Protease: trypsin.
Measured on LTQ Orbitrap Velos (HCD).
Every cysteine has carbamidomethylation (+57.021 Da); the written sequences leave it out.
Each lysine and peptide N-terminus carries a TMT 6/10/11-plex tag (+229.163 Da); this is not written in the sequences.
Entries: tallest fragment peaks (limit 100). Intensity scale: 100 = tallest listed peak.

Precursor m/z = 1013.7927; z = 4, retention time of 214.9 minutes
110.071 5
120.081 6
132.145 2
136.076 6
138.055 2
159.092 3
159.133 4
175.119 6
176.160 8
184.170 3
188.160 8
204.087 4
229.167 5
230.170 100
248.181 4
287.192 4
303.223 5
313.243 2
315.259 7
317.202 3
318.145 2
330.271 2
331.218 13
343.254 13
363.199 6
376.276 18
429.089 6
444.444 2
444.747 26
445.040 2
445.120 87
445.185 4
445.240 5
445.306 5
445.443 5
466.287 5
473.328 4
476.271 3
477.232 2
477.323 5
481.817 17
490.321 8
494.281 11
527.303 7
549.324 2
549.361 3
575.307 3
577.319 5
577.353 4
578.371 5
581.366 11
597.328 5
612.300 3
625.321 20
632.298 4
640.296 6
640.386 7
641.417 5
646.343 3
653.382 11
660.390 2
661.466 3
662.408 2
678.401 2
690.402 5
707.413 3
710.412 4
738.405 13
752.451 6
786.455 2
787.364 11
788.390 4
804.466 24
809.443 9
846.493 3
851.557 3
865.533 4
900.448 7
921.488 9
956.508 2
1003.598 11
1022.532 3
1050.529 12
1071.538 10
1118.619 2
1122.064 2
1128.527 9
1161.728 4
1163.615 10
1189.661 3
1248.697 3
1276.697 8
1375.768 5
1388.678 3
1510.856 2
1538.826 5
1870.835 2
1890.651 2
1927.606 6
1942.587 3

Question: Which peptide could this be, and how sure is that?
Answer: TYMLAFDVNDEKNWGLSVYADKPETTK, 0.99

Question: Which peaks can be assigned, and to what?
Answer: immonium F 120.081, immonium Y 136.076, immonium W 159.092, whole tag 230.170, a_1 303.223, b_1 331.218, y_1 376.276, a_2 466.287, b_2-H2O 476.271, y_2 477.323, b_2 494.281, y_3 578.371, y_6^2 581.366, a_3 597.328, b_3 625.321, y_4 707.413, a_4 710.412, b_4 738.405, y_5-H2O 786.455, y_5 804.466, b_5 809.443, b_6 956.508, b_7 1071.538, b_15^2 1122.064, y_6 1161.728, y_9 1510.856